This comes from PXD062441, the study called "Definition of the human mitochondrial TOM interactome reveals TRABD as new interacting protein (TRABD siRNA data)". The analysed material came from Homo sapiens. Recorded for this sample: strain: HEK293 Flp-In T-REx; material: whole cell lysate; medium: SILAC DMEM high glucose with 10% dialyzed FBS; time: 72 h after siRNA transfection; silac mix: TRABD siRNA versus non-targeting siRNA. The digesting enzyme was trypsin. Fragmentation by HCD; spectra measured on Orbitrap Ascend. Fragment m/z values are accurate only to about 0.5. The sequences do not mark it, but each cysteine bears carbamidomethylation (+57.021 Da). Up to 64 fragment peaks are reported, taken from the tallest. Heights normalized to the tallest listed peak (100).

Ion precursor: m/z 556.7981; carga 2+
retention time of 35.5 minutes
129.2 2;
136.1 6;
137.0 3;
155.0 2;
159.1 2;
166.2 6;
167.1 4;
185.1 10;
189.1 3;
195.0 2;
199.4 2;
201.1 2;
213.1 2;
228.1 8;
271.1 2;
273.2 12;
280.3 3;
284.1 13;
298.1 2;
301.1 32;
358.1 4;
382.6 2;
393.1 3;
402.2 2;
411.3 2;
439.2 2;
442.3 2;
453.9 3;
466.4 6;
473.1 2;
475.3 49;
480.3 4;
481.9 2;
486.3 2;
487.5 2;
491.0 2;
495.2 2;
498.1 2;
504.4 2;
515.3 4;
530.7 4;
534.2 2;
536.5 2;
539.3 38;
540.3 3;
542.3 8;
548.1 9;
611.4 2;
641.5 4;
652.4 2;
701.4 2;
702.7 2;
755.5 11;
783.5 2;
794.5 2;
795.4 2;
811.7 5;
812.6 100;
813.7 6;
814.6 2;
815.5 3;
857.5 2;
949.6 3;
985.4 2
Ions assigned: y7 812.6 | y8 2+ 475.3 | b2 301.1 | b2-NH3 284.1 | a2 273.2 | y6 755.5 | y1 185.1 | precursor-H2O 2+ 548.1 | y4 542.3 | y7 M+1 813.7 | b3 358.1 | y5 641.5 | y2-H2O 280.3 | y8 949.6 | b7 815.5 | y2 298.1 | y7-H2O 794.5 | y3 411.3
Interpretation: YHGNVMLLR[+10.0083]
Estimated confidence: 99%
Next best: none close
PTMs: a heavy SILAC label on R9; Molecular formula: C43[13C]6H79N11[15N]4O12S; Theoretical neutral mass: 1111.5836 Da; Error: -1.8 ppm; Backbone bonds with an ion: 8 of 8; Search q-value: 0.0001